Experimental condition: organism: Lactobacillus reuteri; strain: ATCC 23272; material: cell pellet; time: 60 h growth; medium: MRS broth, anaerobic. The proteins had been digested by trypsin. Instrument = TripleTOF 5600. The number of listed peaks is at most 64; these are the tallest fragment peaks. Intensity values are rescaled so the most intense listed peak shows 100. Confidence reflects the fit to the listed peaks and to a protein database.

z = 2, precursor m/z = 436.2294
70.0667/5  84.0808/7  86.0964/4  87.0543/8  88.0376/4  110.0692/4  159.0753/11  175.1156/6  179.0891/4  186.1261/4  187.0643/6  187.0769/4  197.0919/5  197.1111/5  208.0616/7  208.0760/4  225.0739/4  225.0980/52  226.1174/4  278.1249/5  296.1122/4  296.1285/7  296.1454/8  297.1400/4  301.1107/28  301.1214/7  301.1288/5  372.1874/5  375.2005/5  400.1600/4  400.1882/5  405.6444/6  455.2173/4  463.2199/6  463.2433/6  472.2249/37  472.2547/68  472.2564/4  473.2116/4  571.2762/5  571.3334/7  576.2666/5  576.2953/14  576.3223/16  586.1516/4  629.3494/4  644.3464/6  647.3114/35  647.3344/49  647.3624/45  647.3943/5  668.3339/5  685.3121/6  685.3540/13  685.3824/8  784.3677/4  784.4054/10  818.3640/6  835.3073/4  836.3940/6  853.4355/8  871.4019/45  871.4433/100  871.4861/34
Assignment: SHALNSSR (0.99)
Modified residues: none
Molecular formula: C34H58N14O13
Calculated mass: 870.4308 Da
Matched intensity: 22%
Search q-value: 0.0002
Neutral mass: 870.444 Da
Fragment annotation:
* 175.1156 = y(1)
* 463.2199 = y(4)
* 576.3223 = y(5)
* 647.3344 = y(6)
* 784.4054 = y(7)
* 225.0980 = b(2)
* 296.1285 = b(3)
* 629.3494 = y(6)-H2O
* 278.1249 = b(3)-H2O
* 297.1400 = b(6)-NH3++
* 197.1111 = a(2)
* 86.0964 = imm. L/I
* 87.0543 = imm. N
* 110.0692 = imm. H